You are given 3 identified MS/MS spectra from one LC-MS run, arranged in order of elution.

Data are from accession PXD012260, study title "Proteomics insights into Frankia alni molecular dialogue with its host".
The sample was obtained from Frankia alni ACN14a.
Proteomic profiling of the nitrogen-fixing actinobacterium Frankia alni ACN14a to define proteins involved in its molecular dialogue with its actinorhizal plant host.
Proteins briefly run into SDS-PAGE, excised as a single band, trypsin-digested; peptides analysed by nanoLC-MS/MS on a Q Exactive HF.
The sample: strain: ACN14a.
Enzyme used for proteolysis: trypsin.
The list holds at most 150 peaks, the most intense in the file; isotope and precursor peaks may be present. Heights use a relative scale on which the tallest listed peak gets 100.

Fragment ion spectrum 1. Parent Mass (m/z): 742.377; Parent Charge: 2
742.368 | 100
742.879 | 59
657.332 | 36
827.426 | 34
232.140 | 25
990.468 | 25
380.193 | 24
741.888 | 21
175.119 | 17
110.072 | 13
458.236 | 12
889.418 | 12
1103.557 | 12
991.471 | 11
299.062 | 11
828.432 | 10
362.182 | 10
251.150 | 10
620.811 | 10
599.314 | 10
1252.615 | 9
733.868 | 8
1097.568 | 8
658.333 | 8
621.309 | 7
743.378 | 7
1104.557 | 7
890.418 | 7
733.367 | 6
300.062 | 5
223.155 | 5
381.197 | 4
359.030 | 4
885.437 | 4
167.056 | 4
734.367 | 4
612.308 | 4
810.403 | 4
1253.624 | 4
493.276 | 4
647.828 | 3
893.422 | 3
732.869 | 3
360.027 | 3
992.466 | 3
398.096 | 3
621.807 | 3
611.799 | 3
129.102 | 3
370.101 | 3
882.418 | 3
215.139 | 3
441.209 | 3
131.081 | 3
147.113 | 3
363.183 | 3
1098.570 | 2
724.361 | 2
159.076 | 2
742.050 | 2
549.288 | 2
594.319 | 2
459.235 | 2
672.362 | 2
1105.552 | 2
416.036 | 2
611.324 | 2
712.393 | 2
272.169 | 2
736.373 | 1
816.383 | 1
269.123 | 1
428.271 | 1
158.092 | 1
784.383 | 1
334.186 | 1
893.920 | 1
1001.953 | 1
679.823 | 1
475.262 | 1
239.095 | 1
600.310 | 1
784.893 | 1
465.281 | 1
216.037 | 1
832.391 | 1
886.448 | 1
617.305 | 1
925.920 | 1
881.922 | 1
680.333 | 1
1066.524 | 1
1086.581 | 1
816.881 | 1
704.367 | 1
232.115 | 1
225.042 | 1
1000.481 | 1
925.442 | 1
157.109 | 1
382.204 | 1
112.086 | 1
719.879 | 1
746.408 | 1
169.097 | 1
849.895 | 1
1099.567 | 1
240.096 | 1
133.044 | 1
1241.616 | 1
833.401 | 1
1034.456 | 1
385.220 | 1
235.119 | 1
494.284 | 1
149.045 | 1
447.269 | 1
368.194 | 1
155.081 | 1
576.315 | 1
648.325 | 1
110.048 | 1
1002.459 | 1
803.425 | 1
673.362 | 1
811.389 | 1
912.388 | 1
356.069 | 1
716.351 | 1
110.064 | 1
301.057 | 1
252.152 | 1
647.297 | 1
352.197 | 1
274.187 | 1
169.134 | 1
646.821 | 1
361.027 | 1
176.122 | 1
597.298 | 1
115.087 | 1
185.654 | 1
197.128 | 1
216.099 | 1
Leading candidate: EIHLTGC(cam)TIPADR picked at isotope +1
Posterior probability: 0.90
Theoretical neutral mass: 1481.7297 Da
Peak assignments:
y9 990.47
b3 380.19
y1 175.12
immonium H 110.07
y4 458.24
y8 889.42
y10 1103.56
y9 isotope 991.47
b3-H2O 362.18
y11++ 620.81
p-NH3++ isotope 733.87
y11++ isotope 621.31
y10 isotope 1104.56
y8 isotope 890.42
p-NH3++ 733.37
b3 isotope 381.20
p-NH3++ 2nd isotope 734.37
b4 493.28
p-H2O++ 732.87
y9 2nd isotope 992.47
y11++ 2nd isotope 621.81
y11-H2O++ 611.80
a2 215.14
y4-NH3 441.21
b3-H2O isotope 363.18
b5 594.32
y4 isotope 459.24
y6 672.36
y10 2nd isotope 1105.55
y1-NH3 158.09
b4-H2O 475.26
a4 465.28
y7 832.39
y1-H2O 157.11
b3 2nd isotope 382.20
immonium R-NH3 112.09
immonium C(cam) 133.04
y7 isotope 833.40
b5-H2O 576.32
y6 isotope 673.36
b7 811.39
a3 352.20
y1 isotope 176.12
b11++ 597.30
Looks chimeric with: RVEVDIDPAAADGR (2+, m/z 742.38): y2 232.14, b3 385.22, b5 599.31, y7 657.33, b7 827.43, y9 885.44, b12 1252.62

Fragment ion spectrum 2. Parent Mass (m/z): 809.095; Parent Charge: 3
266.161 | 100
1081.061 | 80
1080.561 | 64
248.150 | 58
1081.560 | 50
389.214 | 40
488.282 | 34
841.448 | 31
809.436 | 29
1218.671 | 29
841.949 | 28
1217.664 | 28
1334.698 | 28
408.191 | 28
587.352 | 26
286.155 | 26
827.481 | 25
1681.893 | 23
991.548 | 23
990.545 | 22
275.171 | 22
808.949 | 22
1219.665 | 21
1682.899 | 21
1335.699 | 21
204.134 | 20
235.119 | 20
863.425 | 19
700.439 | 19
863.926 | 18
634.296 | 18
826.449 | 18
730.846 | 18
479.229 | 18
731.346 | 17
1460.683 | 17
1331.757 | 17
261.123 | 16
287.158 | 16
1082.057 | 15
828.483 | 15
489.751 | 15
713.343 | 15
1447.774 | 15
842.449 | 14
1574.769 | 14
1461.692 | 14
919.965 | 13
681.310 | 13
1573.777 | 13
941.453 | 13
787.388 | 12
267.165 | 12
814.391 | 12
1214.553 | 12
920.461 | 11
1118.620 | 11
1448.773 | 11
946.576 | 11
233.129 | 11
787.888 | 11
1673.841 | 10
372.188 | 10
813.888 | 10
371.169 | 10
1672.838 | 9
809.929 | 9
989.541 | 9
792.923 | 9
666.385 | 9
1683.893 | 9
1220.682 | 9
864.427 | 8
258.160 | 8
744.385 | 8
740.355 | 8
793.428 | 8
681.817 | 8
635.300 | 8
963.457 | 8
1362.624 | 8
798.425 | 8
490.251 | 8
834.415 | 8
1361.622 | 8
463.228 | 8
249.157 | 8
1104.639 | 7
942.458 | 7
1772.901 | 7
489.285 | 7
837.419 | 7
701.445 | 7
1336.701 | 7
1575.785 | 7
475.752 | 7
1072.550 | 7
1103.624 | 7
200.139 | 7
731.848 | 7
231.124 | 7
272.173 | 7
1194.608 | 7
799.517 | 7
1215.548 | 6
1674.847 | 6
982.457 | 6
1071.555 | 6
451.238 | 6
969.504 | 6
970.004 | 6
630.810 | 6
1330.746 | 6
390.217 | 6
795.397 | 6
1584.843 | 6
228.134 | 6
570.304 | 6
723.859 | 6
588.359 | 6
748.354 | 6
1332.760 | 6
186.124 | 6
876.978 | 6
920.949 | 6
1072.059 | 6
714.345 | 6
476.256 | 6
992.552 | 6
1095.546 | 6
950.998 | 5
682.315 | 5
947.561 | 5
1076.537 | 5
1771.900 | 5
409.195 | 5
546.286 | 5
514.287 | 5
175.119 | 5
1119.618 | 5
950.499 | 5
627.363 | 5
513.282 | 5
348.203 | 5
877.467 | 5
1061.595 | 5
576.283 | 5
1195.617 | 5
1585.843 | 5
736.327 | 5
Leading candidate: HKPYFAPHIDTGDFVIVVNAGK
Posterior probability: 0.99
Theoretical neutral mass: 2424.2590 Da
Peak assignments:
b2 266.16
y20++ isotope 1081.06
y20++ 1080.56
b2-H2O 248.15
y20++ 2nd isotope 1081.56
y4 389.21
y5 488.28
y13 1334.70
int(PYF) 408.19
y6 587.35
y16 1681.89
y3 275.17
y16 isotope 1682.90
y13 isotope 1335.70
y2 204.13
int(PH) 235.12
b15++ 863.43
y7 700.44
b15++ isotope 863.93
int(PYFA) 479.23
int(PY) 261.12
y20++ 3rd isotope 1082.06
b8++ 489.75
int(PYFAPH) 713.34
y14 1447.77
b16++ 919.97
b2 isotope 267.17
b14++ isotope 814.39
b16++ isotope 920.46
y11 1118.62
y14 isotope 1448.77
y9 946.58
int(PY-CO) 233.13
y4-NH3 372.19
b14++ 813.89
y15++ 792.92
y16 2nd isotope 1683.89
b15++ 2nd isotope 864.43
b6 744.39
b13++ 740.36
y15++ isotope 793.43
b8++ isotope 490.25
int(PHID) 463.23
b2-H2O isotope 249.16
y5 isotope 489.29
y7 isotope 701.45
y13 2nd isotope 1336.70
y20-H2O++ 1071.56
b17++ 969.50
b17++ isotope 970.00
y4 isotope 390.22
y15 1584.84
y6 isotope 588.36
y2-H2O 186.12
y17++ 876.98
y20-H2O++ isotope 1072.06
int(PYFAPH) isotope 714.35
y18++ isotope 951.00
int(PYF) isotope 409.20
y11 isotope 1119.62
y18++ 950.50
int(PHI) 348.20
y10 1061.60
int(PYFAP) 576.28
y15 isotope 1585.84

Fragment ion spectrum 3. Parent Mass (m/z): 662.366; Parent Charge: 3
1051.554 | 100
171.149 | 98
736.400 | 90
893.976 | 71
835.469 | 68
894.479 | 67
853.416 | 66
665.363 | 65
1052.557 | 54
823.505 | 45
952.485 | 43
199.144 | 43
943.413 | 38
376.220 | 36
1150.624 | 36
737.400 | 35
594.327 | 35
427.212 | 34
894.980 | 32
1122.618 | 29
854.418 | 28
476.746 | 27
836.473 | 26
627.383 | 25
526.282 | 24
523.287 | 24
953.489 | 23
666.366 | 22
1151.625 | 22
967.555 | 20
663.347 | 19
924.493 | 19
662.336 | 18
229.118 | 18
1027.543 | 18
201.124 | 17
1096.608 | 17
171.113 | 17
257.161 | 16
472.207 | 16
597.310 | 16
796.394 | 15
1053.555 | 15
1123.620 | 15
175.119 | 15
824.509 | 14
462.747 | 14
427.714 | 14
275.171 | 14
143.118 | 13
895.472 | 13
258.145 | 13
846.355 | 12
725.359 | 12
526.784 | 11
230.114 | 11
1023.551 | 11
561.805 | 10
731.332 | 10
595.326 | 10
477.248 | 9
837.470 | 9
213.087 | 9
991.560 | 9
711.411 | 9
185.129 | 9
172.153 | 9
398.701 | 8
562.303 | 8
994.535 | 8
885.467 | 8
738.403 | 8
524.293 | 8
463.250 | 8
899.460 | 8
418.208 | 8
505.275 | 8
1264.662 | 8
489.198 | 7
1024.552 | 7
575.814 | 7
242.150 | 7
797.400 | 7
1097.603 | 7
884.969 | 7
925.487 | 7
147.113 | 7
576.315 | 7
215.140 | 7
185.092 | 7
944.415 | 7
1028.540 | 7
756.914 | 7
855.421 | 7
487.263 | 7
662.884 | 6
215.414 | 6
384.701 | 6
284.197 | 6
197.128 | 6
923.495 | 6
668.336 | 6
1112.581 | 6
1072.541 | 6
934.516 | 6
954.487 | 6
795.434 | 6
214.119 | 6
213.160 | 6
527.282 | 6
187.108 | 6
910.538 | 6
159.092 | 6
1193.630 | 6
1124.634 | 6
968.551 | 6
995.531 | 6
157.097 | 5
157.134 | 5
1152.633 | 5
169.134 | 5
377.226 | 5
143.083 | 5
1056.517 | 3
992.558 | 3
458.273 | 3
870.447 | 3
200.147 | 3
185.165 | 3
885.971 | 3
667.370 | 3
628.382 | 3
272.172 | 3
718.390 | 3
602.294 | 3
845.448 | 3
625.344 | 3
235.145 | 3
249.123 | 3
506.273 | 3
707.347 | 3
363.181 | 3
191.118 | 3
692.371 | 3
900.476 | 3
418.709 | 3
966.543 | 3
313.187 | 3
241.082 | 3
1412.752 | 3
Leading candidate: VVPLRDDAGAGVVAAAFTQK
Posterior probability: 0.99
Theoretical neutral mass: 1984.0742 Da
Peak assignments:
b11 1051.55
a2 171.15
y7 736.40
y18++ 893.98
y8 835.47
y18++ isotope 894.48
y6 665.36
b11 isotope 1052.56
b2 199.14
y3 376.22
b12 1150.62
y7 isotope 737.40
y5 594.33
y18++ 2nd isotope 894.98
y8 isotope 836.47
b11++ 526.28
y4 523.29
y6 isotope 666.37
b12 isotope 1151.63
int(VA) 171.11
y2-H2O 257.16
b11 2nd isotope 1053.56
y2 275.17
int(VA-CO) 143.12
y2-NH3 258.15
b11++ isotope 526.78
int(TQ) 230.11
y5 isotope 595.33
y8 2nd isotope 837.47
y10 991.56
a2 isotope 172.15
b10 994.54
y18-H2O++ isotope 885.47
y7 2nd isotope 738.40
y4 isotope 524.29
y4-H2O 505.28
b12++ 575.81
int(VAA) 242.15
y18-H2O++ 884.97
y1 147.11
b12++ isotope 576.32
int(VP) 197.13
b9 923.50
int(PLRDDA) 668.34
b7 795.43
int(AAA) 214.12
b11++ 2nd isotope 527.28
b10 isotope 995.53
b12 2nd isotope 1152.63
int(VP-CO) 169.13
y3 isotope 377.23
int(AA) 143.08
y10 isotope 992.56
b2 isotope 200.15
y18-H2O++ 2nd isotope 885.97
y6 2nd isotope 667.37
y7-H2O 718.39
y17++ 845.45
b13++ 625.34
int(FT) 249.12
a10 966.54
int(VAAA) 313.19
Looks chimeric with: VGDTAPDFELPDEDNTPR (3+, m/z 663.30): b2 157.10, y1 175.12, y2 272.17, y4 487.26, y5 602.29, y6 731.33, y7 846.36, y8 943.41